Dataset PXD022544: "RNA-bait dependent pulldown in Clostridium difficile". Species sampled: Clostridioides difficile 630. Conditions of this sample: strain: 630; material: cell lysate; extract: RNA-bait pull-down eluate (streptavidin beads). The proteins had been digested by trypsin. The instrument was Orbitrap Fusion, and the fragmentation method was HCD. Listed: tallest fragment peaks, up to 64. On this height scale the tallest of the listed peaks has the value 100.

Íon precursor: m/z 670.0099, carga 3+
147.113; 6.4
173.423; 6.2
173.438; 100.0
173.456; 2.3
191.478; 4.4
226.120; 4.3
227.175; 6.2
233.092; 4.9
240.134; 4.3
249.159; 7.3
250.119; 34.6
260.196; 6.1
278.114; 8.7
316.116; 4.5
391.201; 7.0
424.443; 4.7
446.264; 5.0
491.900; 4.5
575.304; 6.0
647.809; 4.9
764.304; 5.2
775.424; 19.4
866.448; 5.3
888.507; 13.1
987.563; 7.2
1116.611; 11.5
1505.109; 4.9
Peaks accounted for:
* 147.113 = y1 +K
* 260.196 = y2 +L
* 446.264 = y4 +DA
* 575.304 = y5 +E
* 775.424 = y7 +SI
* 888.507 = y8 +L
* 987.563 = y9 +V
* 1116.611 = y10 +E
* 278.114 = b2 +NY
* 391.201 = b3 +L
* 764.304 = b6 +DEE
* 250.119 = a2
* 316.116 = int. EDA
Plausible peptides:
- NYLDEEKEVLSIEDALK: 0.99
Mods: none
Chemical formula: C88H142N20O33
Calculated monoisotopic mass: 2007.0048 Da
Precursor mass error: +1.5 ppm
Intensity explained: 45%
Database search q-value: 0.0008